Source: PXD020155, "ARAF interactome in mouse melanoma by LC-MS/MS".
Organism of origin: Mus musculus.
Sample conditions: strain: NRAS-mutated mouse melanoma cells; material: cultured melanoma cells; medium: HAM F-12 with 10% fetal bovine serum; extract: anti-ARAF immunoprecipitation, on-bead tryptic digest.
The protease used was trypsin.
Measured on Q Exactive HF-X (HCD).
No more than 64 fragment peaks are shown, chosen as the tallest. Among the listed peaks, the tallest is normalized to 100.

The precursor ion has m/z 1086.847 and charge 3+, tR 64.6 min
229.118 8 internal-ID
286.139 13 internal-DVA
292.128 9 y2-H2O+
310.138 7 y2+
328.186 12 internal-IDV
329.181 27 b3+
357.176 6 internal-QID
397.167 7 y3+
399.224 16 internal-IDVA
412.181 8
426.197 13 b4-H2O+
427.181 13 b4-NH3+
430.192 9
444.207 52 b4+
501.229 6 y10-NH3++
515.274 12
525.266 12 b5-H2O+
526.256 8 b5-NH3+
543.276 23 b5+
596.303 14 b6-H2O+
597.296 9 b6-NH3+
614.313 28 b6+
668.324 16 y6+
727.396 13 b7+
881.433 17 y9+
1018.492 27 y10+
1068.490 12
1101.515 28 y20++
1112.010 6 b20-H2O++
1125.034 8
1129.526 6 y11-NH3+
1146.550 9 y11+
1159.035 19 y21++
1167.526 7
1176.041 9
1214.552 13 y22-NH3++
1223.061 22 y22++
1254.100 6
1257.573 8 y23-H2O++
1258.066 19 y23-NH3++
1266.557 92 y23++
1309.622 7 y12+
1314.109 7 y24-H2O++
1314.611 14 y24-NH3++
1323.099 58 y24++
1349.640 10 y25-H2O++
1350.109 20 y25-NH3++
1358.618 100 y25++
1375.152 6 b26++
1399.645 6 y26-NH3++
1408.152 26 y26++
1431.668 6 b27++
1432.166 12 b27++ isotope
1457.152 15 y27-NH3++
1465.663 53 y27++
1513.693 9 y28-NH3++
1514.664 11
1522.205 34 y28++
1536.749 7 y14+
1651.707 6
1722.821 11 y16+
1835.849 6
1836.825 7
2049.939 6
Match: SQIDVALSQDSTYQGERAYQHGGVTGLSQY
Assignment confidence: very high, 99%
Bond coverage: 19 of 29
Species: Mus musculus
Precursor neutral mass: 3257.519 Da